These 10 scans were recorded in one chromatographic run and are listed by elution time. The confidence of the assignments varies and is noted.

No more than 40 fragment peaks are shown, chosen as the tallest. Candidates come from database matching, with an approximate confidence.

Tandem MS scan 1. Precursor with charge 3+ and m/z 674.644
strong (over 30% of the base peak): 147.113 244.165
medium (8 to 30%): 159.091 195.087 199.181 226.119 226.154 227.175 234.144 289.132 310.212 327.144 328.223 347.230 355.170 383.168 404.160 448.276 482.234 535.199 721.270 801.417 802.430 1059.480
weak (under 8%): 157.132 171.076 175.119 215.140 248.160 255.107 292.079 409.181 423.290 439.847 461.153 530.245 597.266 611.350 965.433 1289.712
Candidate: TSGHVDKFADWMC[Carbamidomethyl]KDPK [90%]
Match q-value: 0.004 | Protein match: glycine--tRNA ligase (MMYC01_209174, A0A175VUI8) | Position in protein: 85-101
Fragment ions:
147.113,y1
159.091,imm W
171.076,b2-H2O
226.154,y2-H2O
244.165,y2
355.170,a4
383.168,b4
404.160,internal C[Carbamidomethyl]KD
409.181,internal GHVD
482.234,b5
535.199,internal MC[Carbamidomethyl]KD
597.266,b6

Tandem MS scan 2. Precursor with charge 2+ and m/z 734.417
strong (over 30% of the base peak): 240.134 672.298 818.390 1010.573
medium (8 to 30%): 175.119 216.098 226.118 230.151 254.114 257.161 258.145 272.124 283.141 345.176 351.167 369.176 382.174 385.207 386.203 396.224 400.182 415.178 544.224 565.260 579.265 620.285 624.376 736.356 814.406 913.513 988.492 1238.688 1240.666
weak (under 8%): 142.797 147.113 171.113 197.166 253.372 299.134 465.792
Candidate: TKDLPANLLQAQR [90%]
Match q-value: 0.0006 | Protein match: 6-phosphogluconate dehydrogenase, decarboxylating (MMYC01_202866, A0A175W9A6) | Position in protein: 464-476
Fragment ions:
175.119,y1
230.151,b2
283.141,internal PAN
345.176,b3
396.224,internal LPAN
913.513,y8
1010.573,y9
1238.688,y11

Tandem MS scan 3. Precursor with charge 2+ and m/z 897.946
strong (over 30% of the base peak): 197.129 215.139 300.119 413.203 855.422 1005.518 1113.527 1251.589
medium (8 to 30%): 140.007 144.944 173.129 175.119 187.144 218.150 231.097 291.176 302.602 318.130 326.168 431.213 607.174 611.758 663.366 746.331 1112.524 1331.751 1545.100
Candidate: ITESIMDPSSASSSAIAK [90%]
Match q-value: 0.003 | Protein match: Protein sly1 (MMYC01_202235, A0A175WBB9) | Position in protein: 576-593
Fragment ions:
187.144,a2
197.129,b2-H2O
215.139,b2
218.150,y2
231.097,internal TE
300.119,internal DPS
318.130,internal TES
326.168,b3-H2O
413.203,b4-H2O
431.213,b4
663.366,y7
1005.518,y11
1251.589,y13

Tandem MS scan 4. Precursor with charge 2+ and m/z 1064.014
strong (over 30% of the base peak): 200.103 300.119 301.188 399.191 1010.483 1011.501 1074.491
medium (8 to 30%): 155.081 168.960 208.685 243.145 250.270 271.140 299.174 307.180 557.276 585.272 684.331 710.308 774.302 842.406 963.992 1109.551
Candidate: AGAVAPSDVWVPAGNTGM[Oxidation]EPGK [60%]
Fragment ions:
200.103,b3
299.174,b4
300.119,internal PSD
301.188,y3
684.331,internal PSDVWV
842.406,y9-CH4SO
1010.483,y11-CH4SO
1074.491,y11

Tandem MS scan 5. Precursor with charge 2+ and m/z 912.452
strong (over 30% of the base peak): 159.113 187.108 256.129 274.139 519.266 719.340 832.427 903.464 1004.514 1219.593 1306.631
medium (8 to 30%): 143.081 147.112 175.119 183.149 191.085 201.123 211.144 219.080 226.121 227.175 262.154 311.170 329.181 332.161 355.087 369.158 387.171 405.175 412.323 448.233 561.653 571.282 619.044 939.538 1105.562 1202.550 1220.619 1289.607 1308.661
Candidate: SVSMLSNTTAIAEAWSR [99%]
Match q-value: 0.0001 | Protein match: Tubulin alpha chain (MMYC01_205022, A0A175W120) | Position in protein: 380-396
Fragment ions:
159.113,a2
175.119,y1
187.108,b2
191.085,internal SM-CO
201.123,internal LS
219.080,internal SM
256.129,b3-H2O
262.154,y2
274.139,b3
332.161,internal SML
387.171,b4-H2O
405.175,b4
448.233,y3
519.266,y4
719.340,b7
832.427,y7
903.464,y8
1004.514,y9
1105.562,b11
1219.593,y11
1289.607,y12-NH3
1306.631,y12

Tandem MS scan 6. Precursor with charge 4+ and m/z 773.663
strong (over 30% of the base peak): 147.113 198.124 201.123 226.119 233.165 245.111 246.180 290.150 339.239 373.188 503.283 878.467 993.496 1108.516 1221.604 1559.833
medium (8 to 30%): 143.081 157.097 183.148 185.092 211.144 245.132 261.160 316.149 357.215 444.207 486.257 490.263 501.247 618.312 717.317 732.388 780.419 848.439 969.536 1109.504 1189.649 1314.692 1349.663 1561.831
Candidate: AAFLSPQFQTDVVKPLKLDDFIDQEVK [90%]
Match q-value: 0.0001 | Protein match: Translation initiation factor RLI1 (MMYC01_206112, A0A175VZZ2) | Position in protein: 431-457
Fragment ions:
143.081,b2
147.113,y1
157.097,internal SP-CO
183.148,internal PL-CO
185.092,internal SP
198.124,internal PQ-CO
201.123,internal LS
211.144,internal PL
226.119,internal PQ
233.165,internal FL-CO
246.180,y2
261.160,internal FL
290.150,b3
316.149,internal TDV
339.239,internal KPL
357.215,y3-H2O
373.188,internal PQF
444.207,internal QTDV
486.257,y4-NH3
490.263,b5
501.247,internal PQFQ
503.283,y4
618.312,y5
717.317,internal PQFQTD
780.419,y13++
878.467,y7
993.496,y8
1108.516,y9
1221.604,y10
1559.833,y13

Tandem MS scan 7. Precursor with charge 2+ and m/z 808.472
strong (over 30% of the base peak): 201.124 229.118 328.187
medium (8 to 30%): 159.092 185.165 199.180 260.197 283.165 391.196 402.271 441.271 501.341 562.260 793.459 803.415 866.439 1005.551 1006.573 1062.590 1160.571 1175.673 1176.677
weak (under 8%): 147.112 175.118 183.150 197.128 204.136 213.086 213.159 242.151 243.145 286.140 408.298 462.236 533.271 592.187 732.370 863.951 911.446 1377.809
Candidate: DLVIIGGGVAGYVAAIK [99%]
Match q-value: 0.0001 | Protein match: Dihydrolipoyl dehydrogenase (MMYC01_204952, A0A175W4E2) | Position in protein: 42-58
Fragment ions:
147.112,y1
185.165,internal LV-CO
201.124,a2
213.159,internal LV
229.118,b2
242.151,internal VAA
260.197,y2
328.187,b3
391.196,internal VAGY
402.271,y4
441.271,b4
501.341,y5
1062.590,y12
1175.673,y13
1176.677,y13 iso1

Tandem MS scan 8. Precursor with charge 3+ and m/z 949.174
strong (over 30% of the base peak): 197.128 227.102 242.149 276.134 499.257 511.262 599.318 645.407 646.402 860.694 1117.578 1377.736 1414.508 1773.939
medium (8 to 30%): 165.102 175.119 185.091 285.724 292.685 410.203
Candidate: QLFQVAAENAPSIVFIDEIDAIGTKR [60%]
Fragment ions:
175.119,y1
185.091,internal PS
242.149,b2
276.134,internal FQ
499.257,b4-H2O
599.318,b5-NH3
645.407,y6
1117.578,y10
1377.736,y12

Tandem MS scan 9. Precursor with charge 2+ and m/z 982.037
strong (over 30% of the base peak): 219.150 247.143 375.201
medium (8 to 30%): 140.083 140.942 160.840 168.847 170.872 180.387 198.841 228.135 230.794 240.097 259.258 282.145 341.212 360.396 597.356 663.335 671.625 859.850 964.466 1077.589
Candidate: FVQVPTTLLAMVDSSIGGK [60%]
Fragment ions:
219.150,a2
228.135,internal VQ
247.143,b2
375.201,b3
663.335,y7
964.466,y10

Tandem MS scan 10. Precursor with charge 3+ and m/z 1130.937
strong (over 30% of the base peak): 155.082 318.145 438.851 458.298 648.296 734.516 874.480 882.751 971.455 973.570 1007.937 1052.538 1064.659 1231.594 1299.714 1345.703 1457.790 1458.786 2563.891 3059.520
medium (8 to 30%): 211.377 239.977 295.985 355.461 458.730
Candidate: IHGGLTYNDFLLLPGYIGFPASAVTLDSPITK [60%]
Fragment ions:
318.145,internal PGY
458.298,y4
874.480,y8
971.455,b9
973.570,y9
1231.594,b11
1299.714,y13
1457.790,b13
1458.786,b13 iso1

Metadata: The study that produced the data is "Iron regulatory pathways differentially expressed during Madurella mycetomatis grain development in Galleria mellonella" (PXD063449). Organism(s): Madurella mycetomatis. Madurella mycetomatis grain formation was studied in a Galleria mellonella larval infection model by transcriptomics. Proteins were proteolysed with trypsin. Measured on Q Exactive (HCD).